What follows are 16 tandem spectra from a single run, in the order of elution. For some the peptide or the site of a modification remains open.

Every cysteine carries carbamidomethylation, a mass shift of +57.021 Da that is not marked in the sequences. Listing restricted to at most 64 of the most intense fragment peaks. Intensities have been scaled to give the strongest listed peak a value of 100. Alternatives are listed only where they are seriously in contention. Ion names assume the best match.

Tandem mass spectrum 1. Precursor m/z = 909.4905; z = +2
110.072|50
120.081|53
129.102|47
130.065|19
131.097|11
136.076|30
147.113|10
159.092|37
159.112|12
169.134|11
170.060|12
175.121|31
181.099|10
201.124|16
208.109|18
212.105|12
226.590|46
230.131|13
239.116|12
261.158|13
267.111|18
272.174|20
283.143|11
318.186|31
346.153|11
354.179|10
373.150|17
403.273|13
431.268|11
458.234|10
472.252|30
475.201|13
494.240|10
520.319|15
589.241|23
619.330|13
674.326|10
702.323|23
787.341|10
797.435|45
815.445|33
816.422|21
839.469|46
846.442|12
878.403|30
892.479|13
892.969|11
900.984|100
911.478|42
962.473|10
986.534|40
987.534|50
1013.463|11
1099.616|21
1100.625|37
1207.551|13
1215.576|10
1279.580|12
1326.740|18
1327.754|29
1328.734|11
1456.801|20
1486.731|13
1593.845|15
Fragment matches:
175.12,y1
272.17,y2
839.47,y7
986.53,y8
1099.62,y9
1326.74,y11
208.11,b2-H2O
346.15,b3-NH3
475.20,b4-NH3
589.24,b5-NH3
702.32,b6-NH3
962.47,b8-NH3
900.98,precursor-NH3^2+
494.24,internal HENL
110.07,immonium H
120.08,immonium F
987.53,y8 M+1
1327.75,y11 M+1
Leading candidate: QPHENLIFPEEVLPR (strong)

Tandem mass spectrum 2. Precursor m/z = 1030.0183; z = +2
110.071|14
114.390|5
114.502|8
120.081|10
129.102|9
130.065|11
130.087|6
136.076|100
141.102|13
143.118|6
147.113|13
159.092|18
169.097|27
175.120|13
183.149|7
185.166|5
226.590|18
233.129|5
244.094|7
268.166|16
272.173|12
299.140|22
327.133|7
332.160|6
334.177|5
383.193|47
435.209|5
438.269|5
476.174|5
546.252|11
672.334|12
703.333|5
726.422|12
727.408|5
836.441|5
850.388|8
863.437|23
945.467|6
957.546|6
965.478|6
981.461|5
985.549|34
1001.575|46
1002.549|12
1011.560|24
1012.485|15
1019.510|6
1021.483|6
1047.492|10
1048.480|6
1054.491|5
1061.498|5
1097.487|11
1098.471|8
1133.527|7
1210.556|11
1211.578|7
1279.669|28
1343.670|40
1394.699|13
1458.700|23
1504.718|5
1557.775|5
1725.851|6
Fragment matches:
175.12,y1
272.17,y2
1133.53,y10
1343.67,y12
672.33,y12^2+
1458.70,y13
1557.78,y14
1725.85,y16
863.44,y16^2+
334.18,b3
1279.67,y12-CH4SO
1394.70,y13-CH4SO
143.12,a2
268.17,internal PAV
332.16,internal YPA
383.19,internal PAVD
136.08,immonium Y
Leading candidate: GIYPAVDPLD[Dehydrated]STSTM[Oxidation]LQPR (very weak); alternatively GIYPAVDPLDSTST[Dehydrated]M[Oxidation]LQPR (very weak); alternatively GIYPAVDPLDST[Dehydrated]STM[Oxidation]LQPR (very weak)
The site of the modification is ambiguous.

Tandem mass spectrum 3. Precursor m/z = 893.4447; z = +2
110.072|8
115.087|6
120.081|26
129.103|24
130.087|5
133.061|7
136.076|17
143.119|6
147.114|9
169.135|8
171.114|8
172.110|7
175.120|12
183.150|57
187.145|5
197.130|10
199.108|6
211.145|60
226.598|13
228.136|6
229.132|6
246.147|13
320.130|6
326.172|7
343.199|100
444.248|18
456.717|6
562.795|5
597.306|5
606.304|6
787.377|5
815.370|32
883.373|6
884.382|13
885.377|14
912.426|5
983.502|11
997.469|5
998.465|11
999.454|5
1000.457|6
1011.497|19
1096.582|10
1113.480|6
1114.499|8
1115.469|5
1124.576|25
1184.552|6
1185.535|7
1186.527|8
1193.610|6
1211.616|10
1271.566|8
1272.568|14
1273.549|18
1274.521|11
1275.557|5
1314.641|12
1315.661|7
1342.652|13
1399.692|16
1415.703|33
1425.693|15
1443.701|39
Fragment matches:
133.06,y1
246.15,y2
343.20,y3
444.25,y4
171.11,b2
815.37,b7
912.43,b8
456.72,b8^2+
1011.50,b9
1124.58,b10
562.80,b10^2+
1211.62,b11
606.30,b11^2+
1342.65,b12
1443.70,b13
228.14,y2-H2O
326.17,y3-NH3
1193.61,b11-H2O
597.31,b11-H2O^2+
1425.69,b13-H2O
143.12,a2
787.38,a7
983.50,a9
1096.58,a10
1415.70,a13
169.14,internal PV-CO
183.15,internal PL-CO
197.13,internal PV
199.11,internal TP
211.15,internal PL
320.13,internal SMT
120.08,immonium F
Leading candidate: GID[Dehydrated]RDFEPVLSMTPLN (weak); alternatively GIDRD[Dehydrated]FEPVLSMTPLN (weak); alternatively GIDRDFE[Dehydrated]PVLSMTPLN (very weak)
The site of the modification is ambiguous.

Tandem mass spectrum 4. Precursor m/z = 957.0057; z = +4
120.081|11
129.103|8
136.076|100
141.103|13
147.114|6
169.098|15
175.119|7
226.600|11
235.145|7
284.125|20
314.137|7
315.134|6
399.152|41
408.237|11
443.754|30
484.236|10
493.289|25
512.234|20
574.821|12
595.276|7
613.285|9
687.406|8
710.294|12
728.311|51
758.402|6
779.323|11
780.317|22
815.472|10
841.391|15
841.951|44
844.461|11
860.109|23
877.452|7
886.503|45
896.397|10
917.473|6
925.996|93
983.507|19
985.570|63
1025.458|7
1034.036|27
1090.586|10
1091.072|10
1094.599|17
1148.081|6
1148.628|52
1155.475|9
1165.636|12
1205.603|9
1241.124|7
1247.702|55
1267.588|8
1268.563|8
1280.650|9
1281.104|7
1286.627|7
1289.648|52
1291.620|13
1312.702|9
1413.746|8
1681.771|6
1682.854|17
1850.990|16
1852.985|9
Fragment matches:
175.12,y1
844.46,y8
1094.60,y10
1165.64,y11
1312.70,y12
1413.75,y13
841.95,y16^2+
1850.99,y18
926.00,y18^2+
983.51,y19^2+
1034.04,y20^2+
1090.59,y21^2+
1148.08,y22^2+
1205.60,y23^2+
1241.12,y24^2+
1289.65,y25^2+
860.11,y25^3+
687.41,b7
815.47,b8
408.24,b8^2+
886.50,b9
443.75,b9^2+
985.57,b10
493.29,b10^2+
1148.63,b11
574.82,b11^2+
1247.70,b12
917.47,y18-NH3^2+
1280.65,y25-H2O^2+
169.10,b2-NH3
235.15,b5-H2O^2+
284.13,internal PAD
314.14,internal TDP
399.15,internal PADD
512.23,internal PADDL
613.29,internal PADDLT
120.08,immonium F
136.08,immonium Y
Leading candidate: KGSITSIQAVYVPADDLTDPAPATTFAHLD[Dehydrated]ATTVLSR (weak); alternatively KGSITSIQAVYVPADDLTDPAPATTFAHLDAT[Dehydrated]TVLSR (very weak); alternatively KGSITSIQAVYVPADDLTDPAPATTFAHLDATT[Dehydrated]VLSR (very weak); alternatively KGSITSIQAVYVPADDLTDPAPATTFAHLDATTVLS[Dehydrated]R (very weak)
The site of the modification is ambiguous.

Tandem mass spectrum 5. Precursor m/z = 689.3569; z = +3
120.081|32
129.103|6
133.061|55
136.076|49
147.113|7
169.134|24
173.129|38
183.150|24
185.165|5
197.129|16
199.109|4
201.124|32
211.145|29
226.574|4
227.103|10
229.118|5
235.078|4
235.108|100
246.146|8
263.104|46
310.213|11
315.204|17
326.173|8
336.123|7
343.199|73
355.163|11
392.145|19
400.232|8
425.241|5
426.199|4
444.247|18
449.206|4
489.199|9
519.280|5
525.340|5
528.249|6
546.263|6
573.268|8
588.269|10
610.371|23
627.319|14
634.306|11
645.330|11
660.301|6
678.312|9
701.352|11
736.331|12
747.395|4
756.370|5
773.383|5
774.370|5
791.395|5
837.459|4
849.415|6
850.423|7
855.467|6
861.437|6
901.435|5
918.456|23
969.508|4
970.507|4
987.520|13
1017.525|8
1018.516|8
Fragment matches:
147.11,y1
519.28,y5
634.31,y6
747.40,y7
861.44,y8
918.46,y9
1017.53,y10
201.12,b2
773.38,b7
129.10,y1-H2O
901.44,y9-NH3
173.13,a2
355.16,internal PEQ
426.20,internal PEQA
573.27,internal PEQAF
736.33,internal PEQAFY
120.08,immonium F
136.08,immonium Y
Leading candidate: SLPEQAFYLVGNIDEATAK (very strong)

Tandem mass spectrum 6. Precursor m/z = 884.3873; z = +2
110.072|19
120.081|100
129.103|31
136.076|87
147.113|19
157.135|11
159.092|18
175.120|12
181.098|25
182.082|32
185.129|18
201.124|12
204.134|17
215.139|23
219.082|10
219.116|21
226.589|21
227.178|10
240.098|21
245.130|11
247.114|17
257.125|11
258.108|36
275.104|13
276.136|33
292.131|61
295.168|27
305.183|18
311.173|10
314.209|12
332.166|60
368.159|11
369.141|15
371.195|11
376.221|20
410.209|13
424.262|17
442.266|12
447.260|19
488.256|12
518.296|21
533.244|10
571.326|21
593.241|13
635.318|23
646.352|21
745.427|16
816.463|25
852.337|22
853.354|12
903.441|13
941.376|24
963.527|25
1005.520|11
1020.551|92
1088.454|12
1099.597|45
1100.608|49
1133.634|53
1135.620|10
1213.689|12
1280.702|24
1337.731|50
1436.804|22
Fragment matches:
182.08,y1
295.17,y2
292.13,b2
593.24,b4
941.38,b7
1088.45,b8
275.10,b2-NH3
371.20,internal QEI
120.08,immonium F
136.08,immonium Y
159.09,immonium W
Leading candidate: YQWDQGYFQQEIY (strong)

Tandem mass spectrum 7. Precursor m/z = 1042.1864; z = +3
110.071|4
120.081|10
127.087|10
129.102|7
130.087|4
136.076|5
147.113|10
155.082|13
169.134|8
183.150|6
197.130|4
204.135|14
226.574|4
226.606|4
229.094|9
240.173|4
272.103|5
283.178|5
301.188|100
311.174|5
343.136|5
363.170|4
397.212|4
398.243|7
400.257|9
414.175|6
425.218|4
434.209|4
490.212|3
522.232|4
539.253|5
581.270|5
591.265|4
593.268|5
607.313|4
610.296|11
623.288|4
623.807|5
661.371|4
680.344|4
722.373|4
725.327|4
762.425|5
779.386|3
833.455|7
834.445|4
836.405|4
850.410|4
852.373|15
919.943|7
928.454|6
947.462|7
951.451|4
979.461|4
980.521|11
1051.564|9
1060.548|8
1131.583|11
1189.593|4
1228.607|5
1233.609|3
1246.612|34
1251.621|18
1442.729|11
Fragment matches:
147.11,y1
204.14,y2
301.19,y3
400.26,y4
661.37,y6
762.43,y7
833.46,y8
155.08,b2
397.21,b4
129.10,y1-H2O
130.09,y1-NH3
283.18,y3-H2O
607.31,b6-NH3
127.09,a2
240.17,a3
169.13,internal PV-CO
197.13,internal PV
363.17,internal TNF
110.07,immonium H
120.08,immonium F
136.08,immonium Y
Leading candidate: GPIENLFDHIADPVAN[Ammonia-loss]NAWAYATNFVPGK (very weak); alternatively GPIENLFDHIADPVANN[Ammonia-loss]AWAYATNFVPGK (very weak); alternatively GPIEN[Ammonia-loss]LFDHIADPVANNAWAYATNFVPGK (very weak)
The site of the modification is ambiguous.

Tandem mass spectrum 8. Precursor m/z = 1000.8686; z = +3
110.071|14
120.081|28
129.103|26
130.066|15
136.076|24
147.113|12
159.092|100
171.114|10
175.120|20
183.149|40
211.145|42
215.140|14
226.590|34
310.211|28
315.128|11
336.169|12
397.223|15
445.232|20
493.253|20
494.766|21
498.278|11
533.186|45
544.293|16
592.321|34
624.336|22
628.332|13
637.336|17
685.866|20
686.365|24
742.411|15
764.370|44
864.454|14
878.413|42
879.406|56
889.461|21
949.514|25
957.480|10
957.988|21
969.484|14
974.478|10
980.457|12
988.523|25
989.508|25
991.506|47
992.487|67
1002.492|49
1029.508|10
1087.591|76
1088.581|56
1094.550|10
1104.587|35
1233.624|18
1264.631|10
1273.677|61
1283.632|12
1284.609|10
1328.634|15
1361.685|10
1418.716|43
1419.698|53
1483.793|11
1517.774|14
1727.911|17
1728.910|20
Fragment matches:
175.12,y1
493.25,y5
592.32,y6
764.37,y8
878.41,y9
991.51,y10
1104.59,y11
1233.62,y12
1361.69,y13
1418.72,y14
1517.77,y15
1727.91,y17
864.45,y17^2+
336.17,b3
889.46,b9
445.23,b9^2+
988.52,b10
494.77,b10^2+
1087.59,b11
544.29,b11^2+
1273.68,b12
637.34,b12^2+
685.87,b13^2+
1483.79,b14
742.41,b14^2+
974.48,y10-NH3
628.33,b12-H2O^2+
171.11,a2
183.15,internal PI-CO
211.15,internal PI
310.21,internal PIV
315.13,internal GQE
397.22,internal WPI
624.34,internal PIVGQE
110.07,immonium H
120.08,immonium F
159.09,immonium W
686.37,b13^2+ M+1
1728.91,y17 M+1
Leading candidate: PTHIGPSAQVVWPIVGQEILNGDVGGGFR (very strong)

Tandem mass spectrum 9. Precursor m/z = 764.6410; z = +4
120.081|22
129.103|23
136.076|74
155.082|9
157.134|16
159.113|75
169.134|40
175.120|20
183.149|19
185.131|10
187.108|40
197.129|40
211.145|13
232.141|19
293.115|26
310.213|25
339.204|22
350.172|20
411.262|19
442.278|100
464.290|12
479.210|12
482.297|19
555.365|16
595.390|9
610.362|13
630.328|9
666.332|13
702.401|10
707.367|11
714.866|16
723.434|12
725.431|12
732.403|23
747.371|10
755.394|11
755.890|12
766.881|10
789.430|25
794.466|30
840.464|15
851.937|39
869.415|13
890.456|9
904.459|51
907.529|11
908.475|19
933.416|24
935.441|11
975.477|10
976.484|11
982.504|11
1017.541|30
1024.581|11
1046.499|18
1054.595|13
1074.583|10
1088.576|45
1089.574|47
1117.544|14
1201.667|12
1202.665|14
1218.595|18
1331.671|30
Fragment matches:
175.12,y1
232.14,y2
442.28,y4
702.40,y6
747.37,y13^2+
1331.67,b13
666.33,b13^2+
714.87,b14^2+
935.44,b18-NH3^2+
120.08,immonium F
136.08,immonium Y
Leading candidate: NGDAGMVKMTPTKPMVVETFSEYPPLGR via the M+3 peak (very weak)

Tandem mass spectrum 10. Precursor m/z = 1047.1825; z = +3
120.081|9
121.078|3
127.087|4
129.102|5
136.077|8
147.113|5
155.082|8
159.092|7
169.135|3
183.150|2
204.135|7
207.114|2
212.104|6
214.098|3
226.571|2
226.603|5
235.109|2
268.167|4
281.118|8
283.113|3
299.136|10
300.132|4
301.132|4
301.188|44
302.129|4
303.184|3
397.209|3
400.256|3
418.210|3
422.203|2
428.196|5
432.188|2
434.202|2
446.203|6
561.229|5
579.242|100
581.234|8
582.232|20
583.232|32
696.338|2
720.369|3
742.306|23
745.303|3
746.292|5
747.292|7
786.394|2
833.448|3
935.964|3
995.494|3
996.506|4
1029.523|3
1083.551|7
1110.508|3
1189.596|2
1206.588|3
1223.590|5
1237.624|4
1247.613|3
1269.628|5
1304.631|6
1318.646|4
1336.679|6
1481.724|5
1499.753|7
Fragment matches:
147.11,y1
204.14,y2
301.19,y3
400.26,y4
833.45,y8
1083.55,y10
1269.63,y11
155.08,b2
268.17,b3
397.21,b4
1189.60,b11
1304.63,b12
786.39,b15^2+
935.96,b18^2+
129.10,y1-H2O
127.09,a2
300.13,internal ANN
434.20,internal ATNF
120.08,immonium F
136.08,immonium Y
159.09,immonium W
Leading candidate: GPIENLFD[Dehydrated]HLADPVANNAWSYATNFVPGK (weak); alternatively GPIENLFDHLAD[Dehydrated]PVANNAWSYATNFVPGK (very weak)
The site of the modification is ambiguous.

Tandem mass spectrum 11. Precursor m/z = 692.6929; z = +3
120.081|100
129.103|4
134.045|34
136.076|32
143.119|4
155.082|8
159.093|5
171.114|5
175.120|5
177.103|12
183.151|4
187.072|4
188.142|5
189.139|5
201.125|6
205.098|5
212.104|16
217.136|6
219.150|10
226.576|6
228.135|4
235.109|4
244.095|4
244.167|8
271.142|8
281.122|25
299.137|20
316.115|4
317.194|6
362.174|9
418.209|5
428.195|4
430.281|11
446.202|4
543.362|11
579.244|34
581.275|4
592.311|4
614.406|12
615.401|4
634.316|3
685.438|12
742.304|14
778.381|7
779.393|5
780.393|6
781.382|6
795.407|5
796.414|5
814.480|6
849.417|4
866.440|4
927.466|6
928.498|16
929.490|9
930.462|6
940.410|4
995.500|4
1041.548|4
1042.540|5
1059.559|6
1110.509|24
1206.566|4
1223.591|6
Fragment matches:
175.12,y1
317.19,y3
430.28,y4
543.36,y5
614.41,y6
685.44,y7
814.48,y8
1059.56,y10
205.10,b2
1041.55,y10-H2O
1042.54,y10-NH3
177.10,a2
244.10,internal GAD
120.08,immonium F
Leading candidate: GFTGADLQNLMNEAAILAAR (strong)

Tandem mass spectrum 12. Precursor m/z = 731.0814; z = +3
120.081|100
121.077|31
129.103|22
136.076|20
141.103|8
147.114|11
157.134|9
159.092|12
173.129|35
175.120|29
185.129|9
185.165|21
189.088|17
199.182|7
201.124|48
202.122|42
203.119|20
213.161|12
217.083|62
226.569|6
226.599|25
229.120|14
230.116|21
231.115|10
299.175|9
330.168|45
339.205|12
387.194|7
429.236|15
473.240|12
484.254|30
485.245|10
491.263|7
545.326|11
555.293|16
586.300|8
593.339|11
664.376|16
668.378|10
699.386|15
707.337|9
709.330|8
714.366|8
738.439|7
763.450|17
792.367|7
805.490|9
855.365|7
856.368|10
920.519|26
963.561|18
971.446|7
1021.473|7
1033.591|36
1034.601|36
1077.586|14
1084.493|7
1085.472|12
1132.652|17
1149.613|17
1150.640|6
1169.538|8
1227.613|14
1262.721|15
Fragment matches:
175.12,y1
387.19,y3
484.25,y4
555.29,y5
668.38,y6
1227.61,y11
185.13,b2
299.18,b3
157.13,a2
120.08,immonium F
Leading candidate: ALNVGAVLILPEGFELAPPDR (moderate)

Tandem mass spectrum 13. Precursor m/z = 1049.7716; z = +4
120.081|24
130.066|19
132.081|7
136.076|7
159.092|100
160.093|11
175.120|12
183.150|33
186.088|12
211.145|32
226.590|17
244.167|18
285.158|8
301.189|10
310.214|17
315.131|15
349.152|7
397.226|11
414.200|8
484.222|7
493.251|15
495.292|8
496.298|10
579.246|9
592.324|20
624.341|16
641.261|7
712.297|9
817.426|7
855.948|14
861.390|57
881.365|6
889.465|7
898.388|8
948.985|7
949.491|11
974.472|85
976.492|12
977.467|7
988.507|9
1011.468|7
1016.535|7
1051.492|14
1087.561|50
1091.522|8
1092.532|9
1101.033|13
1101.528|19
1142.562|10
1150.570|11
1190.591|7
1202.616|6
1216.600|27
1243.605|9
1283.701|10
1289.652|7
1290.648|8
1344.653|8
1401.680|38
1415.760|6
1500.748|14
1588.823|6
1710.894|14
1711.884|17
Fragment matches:
175.12,y1
493.25,y5
592.32,y6
861.39,y9
974.47,y10
1087.56,y11
1216.60,y12
1344.65,y13
1401.68,y14
1500.75,y15
1710.89,y17
855.95,y17^2+
948.99,y18^2+
349.15,b3
641.26,b5
712.30,b6
898.39,b7
1011.47,b8
1051.49,b19^2+
1101.03,b20^2+
1150.57,b21^2+
1243.61,b22^2+
183.15,internal PI-CO
186.09,internal GQ
211.15,internal PI
285.16,internal VGQ
310.21,internal PIV
315.13,internal GQE
397.23,internal WPI
414.20,internal VGQE
495.29,internal PIVGQ
496.30,internal VWPI
624.34,internal PIVGQE
120.08,immonium F
136.08,immonium Y
159.09,immonium W
949.49,y18^2+ M+1
1101.53,b20^2+ M+1
1711.88,y17 M+1
Leading candidate: FSNYEAWLSDPTHIGPSAQVVWPIVGQEILN[Ammonia-loss]GDVGGGFR (moderate)

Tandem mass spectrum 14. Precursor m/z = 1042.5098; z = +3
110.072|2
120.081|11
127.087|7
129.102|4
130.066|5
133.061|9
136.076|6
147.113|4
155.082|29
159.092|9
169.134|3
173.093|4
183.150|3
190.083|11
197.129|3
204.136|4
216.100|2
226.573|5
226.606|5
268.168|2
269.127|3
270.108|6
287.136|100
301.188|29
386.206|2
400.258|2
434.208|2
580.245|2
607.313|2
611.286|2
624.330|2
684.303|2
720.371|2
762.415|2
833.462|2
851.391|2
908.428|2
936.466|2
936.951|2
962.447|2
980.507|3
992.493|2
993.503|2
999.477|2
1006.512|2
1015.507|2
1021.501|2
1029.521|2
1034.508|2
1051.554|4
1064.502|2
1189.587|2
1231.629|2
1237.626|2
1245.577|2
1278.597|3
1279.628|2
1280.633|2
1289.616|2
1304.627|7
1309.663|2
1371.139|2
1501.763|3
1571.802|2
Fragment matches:
133.06,y1
190.08,y2
287.14,y3
386.21,y4
155.08,b2
268.17,b3
624.33,b6
1189.59,b11
1304.63,b12
1571.80,b15
269.13,y3-H2O
270.11,y3-NH3
607.31,b6-NH3
851.39,b8-NH3
127.09,a2
169.13,internal PV-CO
173.09,internal AT
197.13,internal PV
216.10,internal TN
434.21,internal ATNF
110.07,immonium H
120.08,immonium F
136.08,immonium Y
159.09,immonium W
Leading candidate: GPIENLFD[Dehydrated]HLADPVANNAWSYATNFVPGN (very weak)

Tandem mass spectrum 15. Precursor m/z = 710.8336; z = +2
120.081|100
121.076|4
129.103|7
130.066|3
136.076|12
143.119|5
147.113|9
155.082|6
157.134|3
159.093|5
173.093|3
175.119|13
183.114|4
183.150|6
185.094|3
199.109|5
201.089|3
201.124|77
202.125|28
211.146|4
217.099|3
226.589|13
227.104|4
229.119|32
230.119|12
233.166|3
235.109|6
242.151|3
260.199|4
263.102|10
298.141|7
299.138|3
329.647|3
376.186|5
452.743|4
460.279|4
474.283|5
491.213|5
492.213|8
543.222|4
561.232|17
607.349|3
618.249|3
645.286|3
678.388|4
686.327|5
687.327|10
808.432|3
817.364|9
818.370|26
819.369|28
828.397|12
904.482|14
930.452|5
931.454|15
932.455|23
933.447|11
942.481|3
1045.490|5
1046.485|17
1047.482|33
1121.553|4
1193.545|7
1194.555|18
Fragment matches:
175.12,y1
474.28,y3
686.33,y5
817.36,y6
930.45,y7
1045.49,y8
229.12,b2
376.19,b3
491.21,b4
201.12,a2
120.08,immonium F
159.09,immonium W
Leading candidate: DLFDIMD[Dehydrated]DWLR (very weak); alternatively DLFDIMDD[Dehydrated]WLR (very weak)
The site of the modification is ambiguous.

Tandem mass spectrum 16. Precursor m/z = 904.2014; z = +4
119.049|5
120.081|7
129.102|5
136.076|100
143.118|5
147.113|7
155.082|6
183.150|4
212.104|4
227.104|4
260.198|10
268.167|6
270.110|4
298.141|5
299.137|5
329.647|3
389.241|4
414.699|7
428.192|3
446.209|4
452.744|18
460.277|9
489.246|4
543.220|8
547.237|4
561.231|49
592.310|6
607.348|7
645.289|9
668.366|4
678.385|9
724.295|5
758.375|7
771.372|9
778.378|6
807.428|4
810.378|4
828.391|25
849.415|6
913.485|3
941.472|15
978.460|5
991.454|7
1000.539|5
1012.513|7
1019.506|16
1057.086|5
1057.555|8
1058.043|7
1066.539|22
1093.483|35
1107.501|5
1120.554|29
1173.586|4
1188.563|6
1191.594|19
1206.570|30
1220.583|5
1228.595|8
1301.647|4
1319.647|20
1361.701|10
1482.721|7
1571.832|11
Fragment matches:
147.11,y1
260.20,y2
389.24,y3
460.28,y4
607.35,y5
678.39,y6
807.43,y7
452.74,y8^2+
1019.51,y9
1120.55,y10
1191.59,y11
1361.70,y13
1571.83,y15
1066.54,y21^2+
592.31,b7
778.38,b9
849.42,b10
978.46,b11
1093.48,b12
1206.57,b13
1319.65,b14
1482.72,b15
129.10,y1-H2O
1173.59,y11-H2O
1188.56,b13-H2O
1301.65,b14-H2O
143.12,a2
155.08,internal GP
212.10,internal PGG
227.10,internal PE
268.17,internal GPL
298.14,internal PEA
299.14,internal PGGS
561.23,internal PGGSFD
645.29,internal PEAFAE
120.08,immonium F
136.08,immonium Y
Leading candidate: VAGN[Ammonia-loss]GPLGEAEDLLYPGGSFDPLGLATDPEAFAELK (moderate)

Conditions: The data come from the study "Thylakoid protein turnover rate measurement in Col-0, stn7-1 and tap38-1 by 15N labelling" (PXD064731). Sample source (organism): Arabidopsis thaliana. The sample: strain: Col-0; genotype: wild type; treatment: 15N metabolic labelling. Digestion enzyme: trypsin. Instrument: Orbitrap Exploris 240; fragmentation: HCD.